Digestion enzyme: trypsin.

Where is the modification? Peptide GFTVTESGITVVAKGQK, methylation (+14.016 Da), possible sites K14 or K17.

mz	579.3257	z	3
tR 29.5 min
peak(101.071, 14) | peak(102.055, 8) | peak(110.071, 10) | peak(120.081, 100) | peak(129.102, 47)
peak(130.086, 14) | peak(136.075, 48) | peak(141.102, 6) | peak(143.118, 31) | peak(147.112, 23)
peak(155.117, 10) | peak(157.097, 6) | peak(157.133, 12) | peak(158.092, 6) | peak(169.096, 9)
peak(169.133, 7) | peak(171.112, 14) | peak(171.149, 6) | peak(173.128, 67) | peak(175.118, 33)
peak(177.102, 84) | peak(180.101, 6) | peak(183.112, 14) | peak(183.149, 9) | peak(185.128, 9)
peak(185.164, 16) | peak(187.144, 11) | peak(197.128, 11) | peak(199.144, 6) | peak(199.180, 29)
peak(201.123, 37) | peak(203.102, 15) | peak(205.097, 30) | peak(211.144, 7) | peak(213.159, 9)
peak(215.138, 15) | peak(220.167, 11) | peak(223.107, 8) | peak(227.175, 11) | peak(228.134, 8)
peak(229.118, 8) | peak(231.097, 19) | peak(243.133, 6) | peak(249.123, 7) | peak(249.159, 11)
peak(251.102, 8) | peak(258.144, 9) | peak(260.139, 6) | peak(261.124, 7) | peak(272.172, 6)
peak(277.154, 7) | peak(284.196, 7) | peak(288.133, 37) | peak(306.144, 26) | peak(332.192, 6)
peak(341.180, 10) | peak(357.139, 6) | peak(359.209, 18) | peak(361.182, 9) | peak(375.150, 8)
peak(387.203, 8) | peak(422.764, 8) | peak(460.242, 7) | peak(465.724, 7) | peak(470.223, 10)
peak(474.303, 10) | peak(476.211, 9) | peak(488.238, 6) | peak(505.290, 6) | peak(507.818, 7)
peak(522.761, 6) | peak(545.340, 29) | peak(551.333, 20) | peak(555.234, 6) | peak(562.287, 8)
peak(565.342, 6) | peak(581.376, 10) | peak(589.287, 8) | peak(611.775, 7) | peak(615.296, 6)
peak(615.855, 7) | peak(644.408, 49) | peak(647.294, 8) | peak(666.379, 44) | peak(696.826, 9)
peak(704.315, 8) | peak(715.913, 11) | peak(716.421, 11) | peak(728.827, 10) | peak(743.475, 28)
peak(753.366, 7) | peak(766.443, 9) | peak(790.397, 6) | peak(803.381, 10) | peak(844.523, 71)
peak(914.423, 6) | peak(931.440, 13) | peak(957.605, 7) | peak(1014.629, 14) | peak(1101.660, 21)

With the modification at K14, the peptide reads GFTVTESGITVVAK(me)GQK. Compatible with y1+ at 147.112 and y3+ at 332.192: K14. Not compatible: K17.

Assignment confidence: fairly confident, 90%
Fragment annotation:
mz,ion
147.112,y1+
332.192,y3+
474.303,y4+
545.340,y5+
644.408,y6+
743.475,y7+
844.523,y8+
422.764,y8++
957.605,y9+
1014.629,y10+
507.818,y10++
1101.660,y11+
551.333,y11++
615.855,y12++
666.379,y13++
715.913,y14++
766.443,y15++
205.097,b2+
306.144,b3+
129.102,y1-H2O+
130.086,y1-NH3+
258.144,y2-NH3+
288.133,b3-H2O+
387.203,b4-H2O+
177.102,a2+
143.118,internal GI-CO
171.112,internal GI
171.149,internal VV-CO
173.128,internal TV-CO
183.112,internal TV-H2O
187.144,internal IT-CO
197.128,internal IT-H2O
199.144,internal VV
201.123,internal TV
203.102,internal TE-CO
215.138,internal IT
231.097,internal TE
249.123,internal FT
375.150,internal TESG
101.071,imm Q
102.055,imm E
120.081,imm F
716.421,y14++ 13C